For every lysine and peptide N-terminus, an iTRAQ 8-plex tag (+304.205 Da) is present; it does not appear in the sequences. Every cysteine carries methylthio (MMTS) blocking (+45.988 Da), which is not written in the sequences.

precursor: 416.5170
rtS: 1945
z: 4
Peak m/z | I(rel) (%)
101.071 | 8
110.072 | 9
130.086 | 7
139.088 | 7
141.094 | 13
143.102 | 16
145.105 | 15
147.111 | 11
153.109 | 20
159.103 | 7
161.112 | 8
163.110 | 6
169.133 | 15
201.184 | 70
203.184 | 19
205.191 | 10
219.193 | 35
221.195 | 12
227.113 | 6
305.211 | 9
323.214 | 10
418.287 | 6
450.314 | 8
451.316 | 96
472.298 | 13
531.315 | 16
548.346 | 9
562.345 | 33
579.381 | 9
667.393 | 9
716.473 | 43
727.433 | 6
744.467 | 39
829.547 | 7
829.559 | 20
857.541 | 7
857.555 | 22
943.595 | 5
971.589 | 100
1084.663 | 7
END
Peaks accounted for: {"101.071": "immonium Q", "305.211": "whole tag", "451.316": "y1+", "531.315": "b2-NH3+", "548.346": "b2+", "562.345": "y2-NH3+", "579.381": "y2+", "716.473": "a4+", "727.433": "b4-NH3+", "744.467": "b4+", "829.559": "a5+", "857.555": "b5+", "943.595": "a6+", "971.589": "b6+", "1084.663": "b7+"}
Proposed peptides: {"SRPVINIQK": "99%"}
Formula: C60[13C]14H131N21[15N]2O19
Calculated mass: 1662.0402 Da
Cleavages seen: 6 of 8
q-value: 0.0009
Species: Homo sapiens

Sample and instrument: Source species: Homo sapiens. Sample details: strain: Calu-3; material: cells. Cleavage enzyme: trypsin. The experiment used TripleTOF 5600 as its mass spectrometer.